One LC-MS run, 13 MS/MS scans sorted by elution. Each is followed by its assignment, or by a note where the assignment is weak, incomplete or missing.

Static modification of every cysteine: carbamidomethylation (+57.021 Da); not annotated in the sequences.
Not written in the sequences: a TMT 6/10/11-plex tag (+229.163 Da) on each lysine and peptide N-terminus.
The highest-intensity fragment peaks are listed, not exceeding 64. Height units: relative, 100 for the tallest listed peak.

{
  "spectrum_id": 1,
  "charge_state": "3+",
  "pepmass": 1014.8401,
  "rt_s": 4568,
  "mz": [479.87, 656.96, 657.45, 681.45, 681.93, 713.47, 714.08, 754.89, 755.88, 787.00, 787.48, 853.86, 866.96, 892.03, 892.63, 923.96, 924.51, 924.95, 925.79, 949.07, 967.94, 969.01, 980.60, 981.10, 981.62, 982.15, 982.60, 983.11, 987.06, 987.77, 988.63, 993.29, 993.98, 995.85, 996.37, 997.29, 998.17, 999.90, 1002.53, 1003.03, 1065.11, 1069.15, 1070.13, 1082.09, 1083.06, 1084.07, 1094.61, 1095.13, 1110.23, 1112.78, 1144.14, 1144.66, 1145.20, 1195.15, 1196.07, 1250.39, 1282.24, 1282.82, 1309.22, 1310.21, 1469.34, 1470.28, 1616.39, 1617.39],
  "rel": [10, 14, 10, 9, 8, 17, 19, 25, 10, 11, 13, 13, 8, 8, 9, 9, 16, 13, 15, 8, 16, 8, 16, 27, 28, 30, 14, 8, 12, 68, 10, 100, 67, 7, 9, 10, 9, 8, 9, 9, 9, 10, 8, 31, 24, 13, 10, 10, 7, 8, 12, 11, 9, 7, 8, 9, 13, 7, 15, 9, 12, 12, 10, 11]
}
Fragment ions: 987.77 is y16(2+) | 1082.09 is y9 | 981.10 is b12(2+) | 754.89 is y6 | 1083.06 is y9 isotope | 967.94 is y8 | 924.51 is b11(2+) | 1309.22 is y11 | 656.96 is b7(2+) | 1282.24 is b17(2+) | 1469.34 is y12 | 1470.28 is y12 isotope | 1144.14 is b15(2+) | 1617.39 is y13 isotope | 1616.39 is y13 | 1095.13 is b14(2+) | 1069.15 is b5 | 755.88 is y6 isotope | 479.87 is y4 | 1310.21 is y11 isotope | 1065.11 is y9-NH3 | 969.01 is y8 isotope | 1070.13 is b5 isotope | 1195.15 is y10
Shortlist: {"KFSTM(+15.99)PFLFCNINNVCN(+0.98)FASR": "leaning, 75%", "KFSTMP(+15.99)FLFCNINNVCN(+0.98)FASR": "doubtful, 10%", "KFSTM(+15.99)PFLFCNINN(+0.98)VCNFASR": "doubtful, 10%", "KFSTM(+15.99)PFLFCNIN(+0.98)NVCNFASR": "doubtful, 5%"}

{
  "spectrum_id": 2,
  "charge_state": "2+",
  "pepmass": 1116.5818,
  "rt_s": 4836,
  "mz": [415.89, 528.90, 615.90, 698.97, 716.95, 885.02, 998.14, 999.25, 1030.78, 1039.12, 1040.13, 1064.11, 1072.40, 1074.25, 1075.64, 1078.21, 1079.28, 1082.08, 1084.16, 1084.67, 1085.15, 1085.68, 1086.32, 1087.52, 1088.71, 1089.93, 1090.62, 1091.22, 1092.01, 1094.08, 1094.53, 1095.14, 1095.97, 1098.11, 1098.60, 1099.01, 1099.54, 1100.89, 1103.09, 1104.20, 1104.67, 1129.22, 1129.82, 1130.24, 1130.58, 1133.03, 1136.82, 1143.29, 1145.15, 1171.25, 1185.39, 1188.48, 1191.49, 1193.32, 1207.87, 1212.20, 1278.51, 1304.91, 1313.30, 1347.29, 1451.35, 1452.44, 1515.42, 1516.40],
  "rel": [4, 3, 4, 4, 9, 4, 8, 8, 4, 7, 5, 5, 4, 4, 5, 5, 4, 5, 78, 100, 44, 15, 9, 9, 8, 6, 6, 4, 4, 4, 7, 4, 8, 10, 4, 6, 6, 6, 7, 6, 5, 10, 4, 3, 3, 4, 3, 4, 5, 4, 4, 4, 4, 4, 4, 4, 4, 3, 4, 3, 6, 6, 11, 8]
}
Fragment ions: none made
Shortlist: no peptide assigned

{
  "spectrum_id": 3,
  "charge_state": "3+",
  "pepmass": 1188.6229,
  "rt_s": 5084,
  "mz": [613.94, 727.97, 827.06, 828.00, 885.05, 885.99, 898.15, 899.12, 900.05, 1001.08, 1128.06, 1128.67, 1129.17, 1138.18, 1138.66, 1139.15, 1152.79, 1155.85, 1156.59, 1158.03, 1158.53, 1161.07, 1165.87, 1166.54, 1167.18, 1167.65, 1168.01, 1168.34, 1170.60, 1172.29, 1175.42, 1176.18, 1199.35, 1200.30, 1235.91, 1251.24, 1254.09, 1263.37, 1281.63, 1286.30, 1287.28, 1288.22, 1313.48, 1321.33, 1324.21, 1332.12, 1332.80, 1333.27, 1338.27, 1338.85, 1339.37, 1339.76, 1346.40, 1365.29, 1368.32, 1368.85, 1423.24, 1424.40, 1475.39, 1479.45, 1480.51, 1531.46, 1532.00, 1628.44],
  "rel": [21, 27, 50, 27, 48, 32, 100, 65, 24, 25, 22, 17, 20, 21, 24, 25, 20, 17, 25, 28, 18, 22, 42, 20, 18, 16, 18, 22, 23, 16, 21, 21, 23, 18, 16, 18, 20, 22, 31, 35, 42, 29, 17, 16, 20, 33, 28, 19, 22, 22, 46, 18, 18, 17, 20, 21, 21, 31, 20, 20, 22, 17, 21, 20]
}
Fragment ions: 898.15 is b7 | 899.12 is b7 isotope | 827.06 is b6 | 885.05 is y7 | 1286.30 is y11 | 1332.12 is y24(2+) | 885.99 is y7 isotope | 828.00 is b6 isotope | 727.97 is b5 | 1199.35 is y10 | 1338.85 is b24(2+) | 1480.51 is b13 isotope | 613.94 is y4 | 1423.24 is y12 | 1479.45 is b13 | 1200.30 is y10 isotope | 1172.29 is b21-H2O(2+)
Shortlist: {"LALSNVAPLTGNVYSGFGFHSAQDSALLYYR picked at isotope +3": "leaning, 80%", "another sequence or form": "doubtful, 20%"}

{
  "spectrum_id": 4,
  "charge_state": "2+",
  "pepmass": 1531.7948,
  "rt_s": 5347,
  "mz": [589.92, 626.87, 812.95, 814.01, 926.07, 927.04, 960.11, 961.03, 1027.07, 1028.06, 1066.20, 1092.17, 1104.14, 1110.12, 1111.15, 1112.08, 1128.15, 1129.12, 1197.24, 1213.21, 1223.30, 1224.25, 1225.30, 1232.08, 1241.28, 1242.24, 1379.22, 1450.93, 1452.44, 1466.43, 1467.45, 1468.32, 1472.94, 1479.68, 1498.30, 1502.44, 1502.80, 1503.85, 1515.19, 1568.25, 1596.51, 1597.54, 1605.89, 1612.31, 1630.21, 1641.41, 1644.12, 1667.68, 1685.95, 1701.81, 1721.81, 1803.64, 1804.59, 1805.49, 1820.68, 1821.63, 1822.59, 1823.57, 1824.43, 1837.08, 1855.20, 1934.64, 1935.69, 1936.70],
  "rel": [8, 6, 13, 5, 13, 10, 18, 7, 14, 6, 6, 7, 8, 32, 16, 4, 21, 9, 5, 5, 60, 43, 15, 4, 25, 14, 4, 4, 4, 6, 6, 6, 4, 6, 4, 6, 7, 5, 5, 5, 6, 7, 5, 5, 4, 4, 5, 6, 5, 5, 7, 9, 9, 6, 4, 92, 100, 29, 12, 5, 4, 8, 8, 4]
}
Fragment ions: 1822.59 is y15 isotope | 1821.63 is y15 | 1223.30 is b8-H2O | 1224.25 is b8-H2O isotope | 1110.12 is b7-H2O | 1241.28 is b8 | 1128.15 is b7 | 960.11 is y7 | 1111.15 is b7-H2O isotope | 1027.07 is b6 | 1242.24 is b8 isotope | 926.07 is b5 | 812.95 is b4 | 1129.12 is b7 isotope | 1935.69 is y16 isotope | 1934.64 is y16 | 589.92 is y3 | 1104.14 is y9 | 961.03 is y7 isotope | 1597.54 is b11 isotope | 626.87 is b3 | 1466.43 is y12 | 1028.06 is b6 isotope | 1596.51 is b11 | 814.01 is b4 isotope | 1213.21 is a8
Shortlist: {"YSFWLTTIPEQ(+0.98)SFQGSPSADTLK": "leaning, 80%", "YSFWLTTIPEQSFQ(+0.98)GSPSADTLK": "doubtful, 15%"}

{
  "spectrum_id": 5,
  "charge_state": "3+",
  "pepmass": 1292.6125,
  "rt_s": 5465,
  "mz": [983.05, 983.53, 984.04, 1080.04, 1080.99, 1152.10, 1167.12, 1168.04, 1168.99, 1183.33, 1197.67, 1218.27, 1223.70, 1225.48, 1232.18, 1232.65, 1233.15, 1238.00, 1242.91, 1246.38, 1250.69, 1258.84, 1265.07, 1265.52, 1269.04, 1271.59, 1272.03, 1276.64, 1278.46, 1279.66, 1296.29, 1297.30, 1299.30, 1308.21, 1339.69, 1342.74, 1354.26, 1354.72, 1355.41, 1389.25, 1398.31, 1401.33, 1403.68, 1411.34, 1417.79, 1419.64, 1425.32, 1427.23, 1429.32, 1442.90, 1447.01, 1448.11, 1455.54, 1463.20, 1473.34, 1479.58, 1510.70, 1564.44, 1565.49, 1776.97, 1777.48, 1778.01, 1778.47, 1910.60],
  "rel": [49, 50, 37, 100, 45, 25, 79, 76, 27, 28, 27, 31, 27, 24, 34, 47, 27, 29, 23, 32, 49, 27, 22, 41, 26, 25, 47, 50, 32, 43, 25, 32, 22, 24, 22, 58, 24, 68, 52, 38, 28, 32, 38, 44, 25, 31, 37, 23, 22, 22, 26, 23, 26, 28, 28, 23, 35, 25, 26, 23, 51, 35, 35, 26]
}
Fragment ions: 1080.04 is y9 | 1167.12 is y10 | 1354.72 is b24(2+) | 1777.48 is b32(2+) | 983.05 is y8 | 1232.65 is b22(2+) | 1080.99 is y9 isotope | 1411.34 is y12 | 1419.64 is y27(2+) | 1463.20 is y28(2+) | 1183.33 is b8 | 1398.31 is b25(2+) | 1447.01 is b26(2+) | 1296.29 is b9 | 1564.44 is b11
Shortlist: {"SLWIGYSFLMHTGAGDQGGGQALMSPGSCLEDFR picked at isotope +1": "leaning, 70%", "another sequence or form": "doubtful, 30%"}

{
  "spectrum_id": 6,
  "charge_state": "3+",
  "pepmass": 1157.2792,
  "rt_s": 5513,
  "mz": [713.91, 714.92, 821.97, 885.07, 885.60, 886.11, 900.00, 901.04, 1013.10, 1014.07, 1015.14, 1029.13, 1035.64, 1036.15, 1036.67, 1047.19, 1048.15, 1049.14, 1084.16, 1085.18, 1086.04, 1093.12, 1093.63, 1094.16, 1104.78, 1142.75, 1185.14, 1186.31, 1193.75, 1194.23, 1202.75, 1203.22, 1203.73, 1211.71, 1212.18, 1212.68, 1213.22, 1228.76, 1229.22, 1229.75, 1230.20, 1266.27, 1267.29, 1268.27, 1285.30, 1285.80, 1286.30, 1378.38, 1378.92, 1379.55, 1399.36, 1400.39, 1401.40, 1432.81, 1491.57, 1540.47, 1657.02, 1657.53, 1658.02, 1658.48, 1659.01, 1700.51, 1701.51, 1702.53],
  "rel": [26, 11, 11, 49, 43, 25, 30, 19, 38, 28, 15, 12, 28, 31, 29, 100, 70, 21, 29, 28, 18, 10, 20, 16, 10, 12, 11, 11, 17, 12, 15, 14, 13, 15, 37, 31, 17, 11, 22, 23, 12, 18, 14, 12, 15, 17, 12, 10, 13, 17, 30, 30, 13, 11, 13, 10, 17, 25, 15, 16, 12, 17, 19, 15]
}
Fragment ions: 1047.19 is y7 | 1048.15 is y7 isotope | 885.07 is y11(2+) | 1013.10 is b6 | 1212.18 is b17(2+) | 1036.15 is y14(2+) | 1400.39 is b10 isotope | 900.00 is b5 | 1399.36 is b10 | 1084.16 is b7 | 1014.07 is b6 isotope | 713.91 is b4 | 1229.22 is y18(2+) | 1093.63 is y15(2+) | 1701.51 is b13 isotope | 901.04 is b5 isotope | 1266.27 is b9-H2O | 1700.51 is b13 | 1285.80 is y19(2+) | 1193.75 is y17(2+) | 1267.29 is b9-H2O isotope | 1378.92 is y20(2+) | 1491.57 is y9 | 1142.75 is y16(2+) | 1029.13 is y7-H2O | 1185.14 is b8 | 714.92 is b4 isotope
Shortlist: {"SYSFWLATVDVSDMFSKP(+15.99)QSETLK": "tentative, 60%", "another sequence or form": "tentative, 40%"}

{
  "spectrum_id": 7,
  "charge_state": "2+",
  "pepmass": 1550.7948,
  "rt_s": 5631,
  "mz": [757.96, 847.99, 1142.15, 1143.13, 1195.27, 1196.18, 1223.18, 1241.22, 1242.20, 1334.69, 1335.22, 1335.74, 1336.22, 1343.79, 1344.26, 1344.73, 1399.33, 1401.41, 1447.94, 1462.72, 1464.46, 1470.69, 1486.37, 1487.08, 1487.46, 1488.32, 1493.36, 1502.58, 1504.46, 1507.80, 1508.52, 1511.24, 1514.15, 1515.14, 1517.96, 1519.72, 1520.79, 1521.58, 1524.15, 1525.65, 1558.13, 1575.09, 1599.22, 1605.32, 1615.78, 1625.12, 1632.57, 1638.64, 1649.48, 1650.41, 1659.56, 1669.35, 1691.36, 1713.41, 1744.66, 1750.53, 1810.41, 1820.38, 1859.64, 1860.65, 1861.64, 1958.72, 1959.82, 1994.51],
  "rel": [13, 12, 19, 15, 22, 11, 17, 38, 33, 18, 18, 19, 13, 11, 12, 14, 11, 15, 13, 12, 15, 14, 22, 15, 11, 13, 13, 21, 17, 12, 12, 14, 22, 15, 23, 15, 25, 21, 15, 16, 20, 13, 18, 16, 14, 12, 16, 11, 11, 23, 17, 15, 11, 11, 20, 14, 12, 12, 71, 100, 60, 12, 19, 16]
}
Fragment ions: 1860.65 is y16 isotope | 1859.64 is y16 | 1241.22 is b10 | 1242.20 is b10 isotope | 1486.37 is y13 | 1195.27 is y10 | 1744.66 is y15-H2O | 1142.15 is b9 | 1223.18 is b10-H2O | 1632.57 is y14-NH3 | 1143.13 is b9 isotope | 757.96 is b5 | 1958.72 is y17 | 847.99 is y7 | 1399.33 is y12 | 1196.18 is y10 isotope | 1649.48 is y14
Shortlist: {"AIPSCPEGTVPLYSGFSFLFVQGNQR": "leaning, 80%", "another sequence or form": "doubtful, 20%"}

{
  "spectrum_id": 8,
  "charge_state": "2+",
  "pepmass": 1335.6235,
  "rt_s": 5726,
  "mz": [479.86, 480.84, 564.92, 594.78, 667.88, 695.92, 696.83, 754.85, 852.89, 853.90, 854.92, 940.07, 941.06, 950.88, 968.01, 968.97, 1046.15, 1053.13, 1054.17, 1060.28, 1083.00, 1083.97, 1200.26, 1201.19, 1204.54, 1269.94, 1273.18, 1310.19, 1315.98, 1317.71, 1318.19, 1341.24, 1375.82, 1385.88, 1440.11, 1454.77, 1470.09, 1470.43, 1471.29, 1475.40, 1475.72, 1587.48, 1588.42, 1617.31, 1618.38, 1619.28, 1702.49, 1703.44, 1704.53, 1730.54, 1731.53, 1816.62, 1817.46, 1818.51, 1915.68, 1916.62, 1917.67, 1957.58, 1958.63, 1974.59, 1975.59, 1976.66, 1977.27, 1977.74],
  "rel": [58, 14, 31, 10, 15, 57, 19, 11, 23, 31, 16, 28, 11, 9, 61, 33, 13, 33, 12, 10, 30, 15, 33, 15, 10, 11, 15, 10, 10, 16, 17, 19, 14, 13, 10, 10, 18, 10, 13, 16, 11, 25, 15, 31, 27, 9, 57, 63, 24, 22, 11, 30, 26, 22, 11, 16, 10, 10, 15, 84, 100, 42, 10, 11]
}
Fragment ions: 1975.59 is y16 isotope | 1974.59 is y16 | 1703.44 is b12 isotope | 968.01 is y8 | 479.86 is y4 | 1702.49 is b12 | 695.92 is b4 | 968.97 is y8 isotope | 1200.26 is b8 | 1053.13 is b7 | 853.90 is y7 | 564.92 is b3 | 1617.31 is y13 | 1816.62 is b13 | 1083.00 is y9 | 940.07 is b6 | 1618.38 is y13 isotope | 1817.46 is b13 isotope | 1587.48 is b11 | 1730.54 is y14 | 696.83 is b4 isotope | 1916.62 is b14 isotope | 854.92 is y7 isotope | 1588.42 is b11 isotope | 1201.19 is b8 isotope | 1083.97 is y9 isotope | 667.88 is a4 | 1958.63 is y16-NH3 isotope | 480.84 is y4 isotope | 1054.17 is b7 isotope | 1915.68 is b14 | 754.85 is y6 | 941.06 is b6 isotope | 1731.53 is y14 isotope | 1310.19 is y11 | 594.78 is y5 | 1470.43 is y12 | 1957.58 is y16-NH3
Shortlist: {"FSTMPFLFCNIN(+0.98)NVCN(+0.98)FASR": "leaning, 65%", "FSTMPFLFCNINN(+0.98)VCN(+0.98)FASR": "doubtful, 15%", "FSTMPFLFCN(+0.98)INNVCN(+0.98)FASR": "doubtful, 10%"}

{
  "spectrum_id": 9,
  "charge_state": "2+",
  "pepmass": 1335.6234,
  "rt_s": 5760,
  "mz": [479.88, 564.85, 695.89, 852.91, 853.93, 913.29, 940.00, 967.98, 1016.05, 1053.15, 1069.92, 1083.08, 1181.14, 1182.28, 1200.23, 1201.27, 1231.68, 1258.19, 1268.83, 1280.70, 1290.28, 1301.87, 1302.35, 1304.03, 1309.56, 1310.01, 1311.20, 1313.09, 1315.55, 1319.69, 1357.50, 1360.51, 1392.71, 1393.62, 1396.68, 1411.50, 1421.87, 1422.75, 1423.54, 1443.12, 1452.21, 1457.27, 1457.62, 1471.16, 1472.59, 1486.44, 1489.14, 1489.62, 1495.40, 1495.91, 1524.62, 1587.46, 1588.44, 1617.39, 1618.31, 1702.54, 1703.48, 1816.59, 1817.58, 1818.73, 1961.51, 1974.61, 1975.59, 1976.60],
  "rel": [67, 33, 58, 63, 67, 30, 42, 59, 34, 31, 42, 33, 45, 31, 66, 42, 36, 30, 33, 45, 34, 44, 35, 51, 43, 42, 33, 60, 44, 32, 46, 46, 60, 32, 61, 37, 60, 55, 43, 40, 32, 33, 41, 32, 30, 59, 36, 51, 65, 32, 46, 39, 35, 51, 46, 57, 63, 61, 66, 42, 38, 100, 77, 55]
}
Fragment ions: 1974.61 is y16 | 1975.59 is y16 isotope | 479.88 is y4 | 1200.23 is b8 | 1703.48 is b12 isotope | 852.91 is y7 | 967.98 is y8 | 695.89 is b4 | 1702.54 is b12 | 1617.39 is y13 | 1618.31 is y13 isotope | 1360.51 is b9 | 940.00 is b6 | 1201.27 is b8 isotope | 1587.46 is b11 | 1588.44 is b11 isotope | 1083.08 is y9 | 564.85 is b3 | 1053.15 is b7
Shortlist: {"FSTMPFLFCNIN(+0.98)N(+0.98)VCNFASR": "tentative, 40%", "FSTMPFLFCNIN(+0.98)NVCN(+0.98)FASR": "doubtful, 30%", "FSTMPFLFCNINN(+0.98)VCN(+0.98)FASR": "doubtful, 25%"}

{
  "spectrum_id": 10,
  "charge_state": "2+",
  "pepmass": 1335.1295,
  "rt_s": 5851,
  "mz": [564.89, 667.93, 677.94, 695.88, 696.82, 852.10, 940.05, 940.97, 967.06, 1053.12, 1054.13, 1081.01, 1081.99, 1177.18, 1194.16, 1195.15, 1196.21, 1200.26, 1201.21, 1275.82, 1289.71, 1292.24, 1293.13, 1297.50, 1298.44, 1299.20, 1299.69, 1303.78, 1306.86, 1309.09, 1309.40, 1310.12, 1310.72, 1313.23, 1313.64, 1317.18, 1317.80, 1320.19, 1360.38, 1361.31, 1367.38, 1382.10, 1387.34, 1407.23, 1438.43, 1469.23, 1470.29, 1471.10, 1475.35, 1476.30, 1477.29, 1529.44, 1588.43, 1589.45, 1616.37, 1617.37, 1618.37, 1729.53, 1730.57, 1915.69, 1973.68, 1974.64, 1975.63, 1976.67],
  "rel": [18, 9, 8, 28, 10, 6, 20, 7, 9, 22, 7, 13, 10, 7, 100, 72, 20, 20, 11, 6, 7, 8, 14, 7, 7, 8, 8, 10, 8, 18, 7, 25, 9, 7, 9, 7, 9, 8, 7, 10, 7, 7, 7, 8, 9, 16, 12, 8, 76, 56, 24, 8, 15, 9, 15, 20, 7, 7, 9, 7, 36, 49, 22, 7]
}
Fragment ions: 1194.16 is y10 | 1475.35 is b10 | 1195.15 is y10 isotope | 1476.30 is b10 isotope | 1974.64 is y16 isotope | 1973.68 is y16 | 695.88 is b4 | 1053.12 is b7 | 1200.26 is b8 | 940.05 is b6 | 564.89 is b3 | 1469.23 is y12 | 1616.37 is y13 | 1588.43 is b11 | 1081.01 is y9 | 1470.29 is y12 isotope | 1201.21 is b8 isotope | 696.82 is b4 isotope | 1081.99 is y9 isotope | 1589.45 is b11 isotope | 967.06 is y8 | 667.93 is a4 | 1292.24 is y11-NH3 | 677.94 is b4-H2O | 1360.38 is b9 | 1309.40 is y11 | 1177.18 is y10-NH3 | 1054.13 is b7 isotope | 1915.69 is b14 | 940.97 is b6 isotope | 1729.53 is y14
Shortlist: {"FSTMPFLFCN(+0.98)INNVCNFASR": "confident, 98%"}
PTMs: deamidation on N10
Error: +0.2 ppm
Explained intensity: 67%
Backbone bonds with an ion: 10 of 19
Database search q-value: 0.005

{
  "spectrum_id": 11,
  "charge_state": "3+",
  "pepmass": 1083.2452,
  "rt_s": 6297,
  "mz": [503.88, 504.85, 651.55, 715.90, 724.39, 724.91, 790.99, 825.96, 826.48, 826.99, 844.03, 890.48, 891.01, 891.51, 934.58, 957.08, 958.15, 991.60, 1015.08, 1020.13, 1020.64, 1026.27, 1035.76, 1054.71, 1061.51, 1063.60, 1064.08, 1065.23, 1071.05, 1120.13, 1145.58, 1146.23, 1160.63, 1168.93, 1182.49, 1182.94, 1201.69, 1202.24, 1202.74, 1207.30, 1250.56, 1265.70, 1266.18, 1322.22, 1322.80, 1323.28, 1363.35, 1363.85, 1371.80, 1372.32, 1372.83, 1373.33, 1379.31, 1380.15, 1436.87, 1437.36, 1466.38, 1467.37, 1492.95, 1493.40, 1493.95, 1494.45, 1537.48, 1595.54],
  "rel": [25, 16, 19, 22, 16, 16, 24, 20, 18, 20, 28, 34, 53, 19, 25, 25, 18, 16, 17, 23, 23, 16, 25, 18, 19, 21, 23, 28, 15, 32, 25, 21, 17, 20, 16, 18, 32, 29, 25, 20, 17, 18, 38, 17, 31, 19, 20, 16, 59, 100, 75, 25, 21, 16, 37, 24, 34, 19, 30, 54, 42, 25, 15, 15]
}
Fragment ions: 1372.32 is b24(2+) | 1493.40 is b26(2+) | 891.01 is b15(2+) or y16(2+) | 1266.18 is b22(2+) | 1436.87 is b25(2+) | 1466.38 is y13 | 1201.69 is b21(2+) | 1322.80 is b23(2+) | 503.88 is y4 | 790.99 is b13(2+) | 1020.13 is b18(2+) | 1063.60 is b19(2+) | 1379.31 is y12 | 1467.37 is y13 isotope | 826.48 is b14(2+) | 1015.08 is y18(2+) | 1380.15 is y12 isotope | 991.60 is b17(2+) | 1595.54 is y14
Shortlist: {"VVHAVEVALATFNAESNGSYLQ(+0.98)LVEISR picked at isotope +1": "tentative, 50%", "VVHAVEVALATFNAESN(+0.98)GSYLQ(+0.98)LVEISR": "doubtful, 20%", "VVHAVEVALATFN(+0.98)AESNGSYLQLVEISR picked at isotope +1": "doubtful, 10%", "VVHAVEVALATFNAESN(+0.98)GSYLQLVEISR(+0.98)": "doubtful, 5%"}

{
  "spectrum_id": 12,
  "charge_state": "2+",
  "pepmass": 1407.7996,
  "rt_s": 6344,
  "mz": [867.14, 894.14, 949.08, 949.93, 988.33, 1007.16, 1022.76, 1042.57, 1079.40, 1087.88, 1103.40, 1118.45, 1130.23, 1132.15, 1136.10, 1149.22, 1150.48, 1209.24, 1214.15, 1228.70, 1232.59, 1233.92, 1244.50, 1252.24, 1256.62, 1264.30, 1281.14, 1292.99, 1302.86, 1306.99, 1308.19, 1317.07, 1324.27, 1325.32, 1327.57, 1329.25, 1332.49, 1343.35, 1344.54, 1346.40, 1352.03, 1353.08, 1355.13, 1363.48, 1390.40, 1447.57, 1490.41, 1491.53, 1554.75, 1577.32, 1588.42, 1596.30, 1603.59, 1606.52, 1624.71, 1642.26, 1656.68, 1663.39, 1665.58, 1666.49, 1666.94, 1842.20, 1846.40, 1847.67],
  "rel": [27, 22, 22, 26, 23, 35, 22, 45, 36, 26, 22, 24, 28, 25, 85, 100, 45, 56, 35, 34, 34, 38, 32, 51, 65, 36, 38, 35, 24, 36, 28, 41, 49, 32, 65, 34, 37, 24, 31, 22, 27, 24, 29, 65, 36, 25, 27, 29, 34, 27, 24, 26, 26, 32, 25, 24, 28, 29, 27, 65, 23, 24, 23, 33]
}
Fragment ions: none made
Shortlist: unknown

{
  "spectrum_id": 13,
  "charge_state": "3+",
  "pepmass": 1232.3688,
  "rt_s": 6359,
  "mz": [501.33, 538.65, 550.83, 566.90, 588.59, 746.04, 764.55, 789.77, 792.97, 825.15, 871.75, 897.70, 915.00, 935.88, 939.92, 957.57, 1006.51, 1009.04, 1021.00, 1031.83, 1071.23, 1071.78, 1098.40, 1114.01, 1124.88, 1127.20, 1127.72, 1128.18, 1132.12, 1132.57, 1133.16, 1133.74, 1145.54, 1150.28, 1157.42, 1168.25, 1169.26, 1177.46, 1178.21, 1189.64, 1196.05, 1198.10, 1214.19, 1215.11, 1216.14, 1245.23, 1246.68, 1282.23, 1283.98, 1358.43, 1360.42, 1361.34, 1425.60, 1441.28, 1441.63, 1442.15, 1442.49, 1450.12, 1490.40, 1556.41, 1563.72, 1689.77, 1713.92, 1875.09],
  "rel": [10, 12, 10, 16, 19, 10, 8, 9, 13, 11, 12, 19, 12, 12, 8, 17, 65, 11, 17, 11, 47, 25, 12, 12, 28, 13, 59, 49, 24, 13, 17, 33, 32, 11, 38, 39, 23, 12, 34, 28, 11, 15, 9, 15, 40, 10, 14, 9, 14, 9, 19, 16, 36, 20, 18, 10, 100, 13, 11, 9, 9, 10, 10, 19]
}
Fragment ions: 1127.72 is b18(2+) | 1071.23 is b17(2+) | 1216.14 is y22-H2O(2+) | 1168.25 is y21(2+) | 1133.74 is b8 | 1441.63 is y13 | 566.90 is y10(2+) | 1246.68 is b9 | 1132.57 is y10 | 1282.23 is b21(2+)
Shortlist: {"LLHALQDLILPENQLEALPVLPSGIEFLDVR": "leaning, 75%", "another sequence or form": "doubtful, 25%"}

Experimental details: The specimen is from Homo sapiens. Lens capsule and aqueous humor from cataract surgery patients with exfoliation syndrome or exfoliation glaucoma were compared with cataract controls using TMT proteomics. The aim was to define the composition of exfoliation material and find biomarkers. Capsules decellularized, lysed in SDS, S-trap trypsin digestion, TMT 11-plex labeling, pH 9 reversed-phase step elution by ACN percentage, then low-pH C18 nanoLC on Orbitrap Fusion with MS3 reporter detection. Recorded for this sample: material: lens capsule; fraction: 40% acetonitrile elution step. Proteins were proteolysed with trypsin. Setup: Orbitrap Fusion, CID. MS2 resolution: low (0.5 m/z tolerance).